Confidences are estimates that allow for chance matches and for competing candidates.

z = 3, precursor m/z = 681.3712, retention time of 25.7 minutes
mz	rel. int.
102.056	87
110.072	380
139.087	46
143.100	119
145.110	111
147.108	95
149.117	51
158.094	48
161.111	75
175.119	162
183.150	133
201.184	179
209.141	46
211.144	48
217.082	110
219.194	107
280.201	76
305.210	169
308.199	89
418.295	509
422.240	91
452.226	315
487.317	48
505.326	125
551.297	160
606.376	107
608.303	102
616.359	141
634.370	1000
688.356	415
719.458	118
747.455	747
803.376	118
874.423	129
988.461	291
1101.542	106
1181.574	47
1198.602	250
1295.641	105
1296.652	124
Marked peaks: imm(E) = 102.056 | imm(H) = 110.072 | y1-NH3 = 158.094 | y1 = 175.119 | internal-LP-CO = 183.150 | internal-LP = 211.144 | internal-SE = 217.082 | internal-LPP = 308.199 | b1 = 418.295 | internal-PPIN = 422.240 | y4 = 452.226 | b2-H2O = 487.317 | b2 = 505.326 | y5 = 551.297 | a3 = 606.376 | internal-PPINAD = 608.303 | b3-H2O = 616.359 | b3 = 634.370 | y6 = 688.356 | a4 = 719.458 | b4 = 747.455 | y7 = 803.376 | y8 = 874.423 | y9 = 988.461 | y10 = 1101.542 | y11-NH3 = 1181.574 | y11 = 1198.602 | y12 = 1295.641 | y12 iso1 = 1296.652
Likeliest peptide: [iTRAQ8plex]-ISELPPINADHVGGYR (very high)
Modifications: an iTRAQ 8-plex tag on the N-terminus | Formula: C84[13C]7H144N25[15N]O27 | Calculated monoisotopic mass: 2041.0899 Da | Precursor error: +0.9 ppm | From protein: Solute carrier family 25 member 12 (A0A3Q1G2I8) | Residues: 626-641 | Protein's organism: Acanthochromis polyacanthus | Neutral mass: 2041.092 Da | Order taken from the database: G13-Y15

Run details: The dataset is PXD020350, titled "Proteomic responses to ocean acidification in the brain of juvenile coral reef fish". The sample under study is from Acanthochromis polyacanthus. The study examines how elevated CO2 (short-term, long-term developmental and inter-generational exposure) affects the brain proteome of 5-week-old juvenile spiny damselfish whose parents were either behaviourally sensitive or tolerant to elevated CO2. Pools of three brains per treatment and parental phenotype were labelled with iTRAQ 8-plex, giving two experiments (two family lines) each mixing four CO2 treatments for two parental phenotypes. The enzyme used for digestion was trypsin. Data were collected on Q Exactive HF.